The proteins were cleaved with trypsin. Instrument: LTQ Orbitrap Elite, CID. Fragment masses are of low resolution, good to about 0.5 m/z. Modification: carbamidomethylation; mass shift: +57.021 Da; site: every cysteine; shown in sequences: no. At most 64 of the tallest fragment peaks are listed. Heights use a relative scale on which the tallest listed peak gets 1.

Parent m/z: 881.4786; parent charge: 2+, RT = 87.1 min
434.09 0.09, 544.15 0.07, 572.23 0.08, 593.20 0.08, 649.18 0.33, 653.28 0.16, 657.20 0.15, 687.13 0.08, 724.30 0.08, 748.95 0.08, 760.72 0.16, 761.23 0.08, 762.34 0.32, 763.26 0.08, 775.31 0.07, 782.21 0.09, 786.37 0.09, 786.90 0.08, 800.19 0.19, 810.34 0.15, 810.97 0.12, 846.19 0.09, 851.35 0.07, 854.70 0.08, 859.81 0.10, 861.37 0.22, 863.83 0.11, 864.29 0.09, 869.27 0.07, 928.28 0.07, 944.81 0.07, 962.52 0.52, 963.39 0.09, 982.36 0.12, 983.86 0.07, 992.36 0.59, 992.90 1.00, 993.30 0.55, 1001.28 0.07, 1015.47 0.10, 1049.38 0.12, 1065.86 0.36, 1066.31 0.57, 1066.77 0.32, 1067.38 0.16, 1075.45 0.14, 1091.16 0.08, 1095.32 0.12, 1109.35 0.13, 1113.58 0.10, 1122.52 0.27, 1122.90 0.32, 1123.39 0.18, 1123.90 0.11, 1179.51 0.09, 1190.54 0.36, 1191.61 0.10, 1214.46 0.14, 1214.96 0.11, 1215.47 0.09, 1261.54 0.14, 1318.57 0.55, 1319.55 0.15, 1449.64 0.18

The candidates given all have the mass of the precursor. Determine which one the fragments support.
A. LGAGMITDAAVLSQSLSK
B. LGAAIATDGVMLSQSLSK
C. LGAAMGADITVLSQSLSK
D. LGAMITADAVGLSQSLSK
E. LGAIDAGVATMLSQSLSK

Which one? C, LGAAMGADITVLSQSLSK.

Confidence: 0.90
Annotation:
* 434.09 = y4
* 649.18 = y6 +SQ
* 762.34 = y7 +L
* 861.37 = y8 +V
* 962.52 = y9 +T
* 1075.45 = y10 +I
* 1190.54 = y11 +D
* 1261.54 = y12 +A
* 1318.57 = y13 +G
* 1449.64 = y14 +M
* 760.72 = y15^2 +A
* 572.23 = b7
* 687.13 = b8 +D
* 800.19 = b9 +I
* 1113.58 = b12 +TVL
* 782.21 = b9-18
* 982.36 = b11-18
* 763.26 = y7 iso1
* 963.39 = y9 iso1
* 1191.61 = y11 iso1
* 1319.55 = y13 iso1